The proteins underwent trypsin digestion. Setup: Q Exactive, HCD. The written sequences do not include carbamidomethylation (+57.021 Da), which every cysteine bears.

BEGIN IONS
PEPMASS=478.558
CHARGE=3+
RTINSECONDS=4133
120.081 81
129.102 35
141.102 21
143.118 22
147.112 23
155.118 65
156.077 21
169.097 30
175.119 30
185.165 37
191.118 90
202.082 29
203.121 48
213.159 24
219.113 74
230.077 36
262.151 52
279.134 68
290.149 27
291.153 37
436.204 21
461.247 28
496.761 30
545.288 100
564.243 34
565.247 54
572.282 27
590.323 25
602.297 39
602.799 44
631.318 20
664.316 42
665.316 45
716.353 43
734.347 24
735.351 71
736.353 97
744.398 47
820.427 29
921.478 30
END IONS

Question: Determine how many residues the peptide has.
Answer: 13 residues in total.

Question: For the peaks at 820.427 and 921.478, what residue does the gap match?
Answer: For a gap of 101.051, the match is threonine (T), with residue mass 101.048.

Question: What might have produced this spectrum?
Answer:
#1 NDDPATASRPFDK [99%]

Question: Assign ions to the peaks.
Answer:
147.112 → y(1)
820.427 → y(7)
921.478 → y(8)
461.247 → y(8)^2+
496.761 → y(9)^2+
545.288 → y(10)^2+
602.799 → y(11)^2+
230.077 → b(2)
129.102 → y(1)-H2O
202.082 → a(2)
120.081 → imm F

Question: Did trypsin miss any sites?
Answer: It has none.